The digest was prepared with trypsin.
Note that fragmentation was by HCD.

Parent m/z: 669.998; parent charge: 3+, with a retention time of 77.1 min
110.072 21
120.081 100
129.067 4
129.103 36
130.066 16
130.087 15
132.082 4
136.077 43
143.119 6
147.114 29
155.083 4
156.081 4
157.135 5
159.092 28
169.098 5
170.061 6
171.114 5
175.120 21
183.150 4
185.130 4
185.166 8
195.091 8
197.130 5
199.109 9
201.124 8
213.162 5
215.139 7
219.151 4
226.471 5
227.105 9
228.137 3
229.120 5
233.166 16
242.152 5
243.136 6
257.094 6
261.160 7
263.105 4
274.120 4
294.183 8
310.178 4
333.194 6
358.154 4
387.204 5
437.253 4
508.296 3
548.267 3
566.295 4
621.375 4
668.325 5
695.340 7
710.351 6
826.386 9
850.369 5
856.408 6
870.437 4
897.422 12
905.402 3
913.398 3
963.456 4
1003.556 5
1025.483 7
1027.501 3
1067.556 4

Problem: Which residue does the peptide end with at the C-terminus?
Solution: Arginine, symbol R.

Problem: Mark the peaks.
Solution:
m/z 175.120: y1
m/z 437.253: y3
m/z 566.295: y4
m/z 695.340: y5
m/z 826.386: y6
m/z 897.422: y7
m/z 1025.483: y8
m/z 243.136: b2
m/z 870.437: b8
m/z 548.267: b5-NH3
m/z 215.139: a2
m/z 120.081: immonium F
m/z 136.077: immonium Y

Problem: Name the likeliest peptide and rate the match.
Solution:
1. IEQPPASFLQAMEEYVR (0.99)

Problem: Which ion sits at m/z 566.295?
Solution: m/z 566.295, ion y4, the last 4 residues (EYVR), charge 1+.